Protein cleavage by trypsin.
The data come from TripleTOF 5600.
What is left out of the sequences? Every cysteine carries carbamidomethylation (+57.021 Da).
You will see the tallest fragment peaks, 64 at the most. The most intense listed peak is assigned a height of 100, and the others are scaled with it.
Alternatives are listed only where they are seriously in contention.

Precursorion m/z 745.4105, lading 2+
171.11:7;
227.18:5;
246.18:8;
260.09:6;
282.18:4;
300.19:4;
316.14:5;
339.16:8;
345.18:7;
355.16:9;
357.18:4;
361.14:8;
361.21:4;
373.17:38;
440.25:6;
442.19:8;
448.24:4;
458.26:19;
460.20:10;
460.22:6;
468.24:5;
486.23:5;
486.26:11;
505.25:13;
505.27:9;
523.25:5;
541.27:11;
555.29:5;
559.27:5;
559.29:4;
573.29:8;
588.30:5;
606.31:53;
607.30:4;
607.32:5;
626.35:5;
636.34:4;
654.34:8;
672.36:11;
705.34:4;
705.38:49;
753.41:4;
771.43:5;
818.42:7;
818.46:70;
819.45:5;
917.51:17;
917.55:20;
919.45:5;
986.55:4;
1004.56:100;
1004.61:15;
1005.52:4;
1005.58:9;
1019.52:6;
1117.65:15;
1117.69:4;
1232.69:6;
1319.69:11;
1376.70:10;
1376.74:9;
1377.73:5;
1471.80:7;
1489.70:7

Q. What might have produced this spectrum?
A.
1. IGSDISVLVTGSDVK (prob. 0.99)

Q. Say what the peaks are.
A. [(171.11, "b2+"), (246.18, "y2+"), (260.09, "int(GSD)"), (345.18, "a4+"), (355.16, "b4-H2O+"), (361.14, "int(TGSD)"), (361.21, "y3+"), (373.17, "b4+"), (448.24, "y4+"), (468.24, "b5-H2O+"), (486.26, "b5+"), (505.27, "y5+"), (555.29, "b6-H2O+"), (573.29, "b6+"), (588.30, "y6-H2O+"), (606.31, "y6+"), (654.34, "b7-H2O+"), (672.36, "b7+"), (705.38, "y7+"), (818.46, "y8+"), (917.55, "y9+"), (986.55, "y10-H2O+"), (1004.56, "y10+"), (1117.65, "y11+"), (1232.69, "y12+"), (1319.69, "y13+"), (1376.74, "y14+")]

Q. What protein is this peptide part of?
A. Electron transfer flavoprotein subunit alpha (A0A0K0EJN5), residues 52 to 66 (not unique: other genes encoding it, 1).

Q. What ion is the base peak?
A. The peak at m/z 1004.56 is y10+: the last 10 residues (SVLVTGSDVK), charge 1+.

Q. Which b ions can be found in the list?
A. b2, b4, b5, b6 and b7.

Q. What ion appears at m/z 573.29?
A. The ion b6+ gives the peak at m/z 573.29; it corresponds to the first 6 residues (IGSDIS), charge 1+.